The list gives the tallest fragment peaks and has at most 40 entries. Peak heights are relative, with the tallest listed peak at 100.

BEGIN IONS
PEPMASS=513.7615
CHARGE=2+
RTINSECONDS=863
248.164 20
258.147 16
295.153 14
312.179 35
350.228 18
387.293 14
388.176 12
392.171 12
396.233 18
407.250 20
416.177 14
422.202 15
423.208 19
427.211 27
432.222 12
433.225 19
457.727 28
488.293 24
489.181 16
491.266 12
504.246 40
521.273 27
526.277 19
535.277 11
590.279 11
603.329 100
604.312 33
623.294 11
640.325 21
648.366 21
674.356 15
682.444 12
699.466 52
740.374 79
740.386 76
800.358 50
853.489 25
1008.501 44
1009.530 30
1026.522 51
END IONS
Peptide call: LLC(+57.02)NVDHR, 99%
Modified residues: carbamidomethylation on C3 | Theoretical neutral mass: 1025.5076 Da | Precursor mass error: +0.8 ppm | Bond coverage: 5 of 7 | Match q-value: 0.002 | Neutral mass: 1025.508 Da | Residues whose order the peaks leave open: H7-R8
Peak labels: 295.153 y2-NH3+, 312.179 y2+, 392.171 y6-NH3++, 427.211 y3+, 526.277 y4+, 623.294 y5-NH3+, 640.325 y5+, 800.358 y6+, 1026.522 p+

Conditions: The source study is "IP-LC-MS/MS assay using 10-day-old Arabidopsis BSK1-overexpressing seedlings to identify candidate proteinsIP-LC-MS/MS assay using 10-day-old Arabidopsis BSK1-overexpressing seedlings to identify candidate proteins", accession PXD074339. Sample origin: Arabidopsis thaliana. Digestion was done with trypsin. Acquired on timsTOF Pro with CID.